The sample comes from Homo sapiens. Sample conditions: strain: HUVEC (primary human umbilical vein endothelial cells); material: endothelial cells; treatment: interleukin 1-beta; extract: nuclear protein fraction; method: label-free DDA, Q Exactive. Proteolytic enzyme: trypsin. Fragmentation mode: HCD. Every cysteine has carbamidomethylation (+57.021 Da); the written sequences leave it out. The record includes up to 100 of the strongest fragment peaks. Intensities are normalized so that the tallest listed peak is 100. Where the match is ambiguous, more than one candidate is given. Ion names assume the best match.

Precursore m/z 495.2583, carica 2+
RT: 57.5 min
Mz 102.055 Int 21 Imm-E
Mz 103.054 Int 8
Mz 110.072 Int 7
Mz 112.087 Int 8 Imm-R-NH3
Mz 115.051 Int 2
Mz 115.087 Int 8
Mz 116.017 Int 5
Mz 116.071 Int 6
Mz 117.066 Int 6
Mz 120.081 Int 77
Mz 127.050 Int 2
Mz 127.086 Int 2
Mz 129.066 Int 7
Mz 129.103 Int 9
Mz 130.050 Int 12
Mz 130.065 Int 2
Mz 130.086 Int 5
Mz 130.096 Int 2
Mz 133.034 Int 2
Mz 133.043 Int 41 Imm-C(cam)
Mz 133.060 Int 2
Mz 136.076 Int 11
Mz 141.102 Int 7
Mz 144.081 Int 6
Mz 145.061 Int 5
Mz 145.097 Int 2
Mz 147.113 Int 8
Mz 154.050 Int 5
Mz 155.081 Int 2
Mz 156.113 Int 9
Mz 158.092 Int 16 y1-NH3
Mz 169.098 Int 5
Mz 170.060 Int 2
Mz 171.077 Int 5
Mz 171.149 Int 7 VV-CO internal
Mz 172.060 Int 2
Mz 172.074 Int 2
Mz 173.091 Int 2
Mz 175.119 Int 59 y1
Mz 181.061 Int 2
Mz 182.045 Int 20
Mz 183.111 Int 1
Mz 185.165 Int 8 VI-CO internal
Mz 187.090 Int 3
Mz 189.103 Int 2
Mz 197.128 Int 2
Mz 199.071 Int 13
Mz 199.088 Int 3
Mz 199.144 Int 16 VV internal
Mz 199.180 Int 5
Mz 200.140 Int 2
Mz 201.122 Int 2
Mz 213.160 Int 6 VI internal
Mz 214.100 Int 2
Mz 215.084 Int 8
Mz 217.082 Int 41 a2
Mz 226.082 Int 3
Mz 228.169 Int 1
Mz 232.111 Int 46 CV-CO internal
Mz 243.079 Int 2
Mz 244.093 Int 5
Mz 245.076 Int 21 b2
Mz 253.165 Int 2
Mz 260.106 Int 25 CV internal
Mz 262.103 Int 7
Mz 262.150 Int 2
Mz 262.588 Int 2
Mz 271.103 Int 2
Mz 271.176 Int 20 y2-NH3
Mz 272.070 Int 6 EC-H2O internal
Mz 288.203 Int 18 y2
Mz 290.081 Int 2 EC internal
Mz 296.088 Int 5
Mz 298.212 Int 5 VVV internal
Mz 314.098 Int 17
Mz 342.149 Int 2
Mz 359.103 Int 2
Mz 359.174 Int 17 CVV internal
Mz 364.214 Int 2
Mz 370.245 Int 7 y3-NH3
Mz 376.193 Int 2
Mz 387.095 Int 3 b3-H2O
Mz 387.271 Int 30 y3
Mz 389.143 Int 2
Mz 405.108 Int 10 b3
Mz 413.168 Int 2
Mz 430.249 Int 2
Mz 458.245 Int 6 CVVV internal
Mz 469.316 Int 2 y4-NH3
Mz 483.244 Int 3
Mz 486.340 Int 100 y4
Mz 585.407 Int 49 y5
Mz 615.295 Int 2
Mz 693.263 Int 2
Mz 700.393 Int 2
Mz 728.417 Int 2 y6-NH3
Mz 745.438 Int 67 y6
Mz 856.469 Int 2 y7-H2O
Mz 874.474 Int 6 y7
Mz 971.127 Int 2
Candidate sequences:
  N(deam)ECVVVIR 0.99
Mods: deamidation on N1
Molecular formula: C41H72N12O14S
Calculated monoisotopic mass: 988.5012 Da
Precursor mass error: +0.9 ppm
Protein match: Eukaryotic translation initiation factor 2 subunit 1 (EIF2S1, P05198)
Protein positions: 68-75
Organism: Homo sapiens
Observed mass: 988.502 Da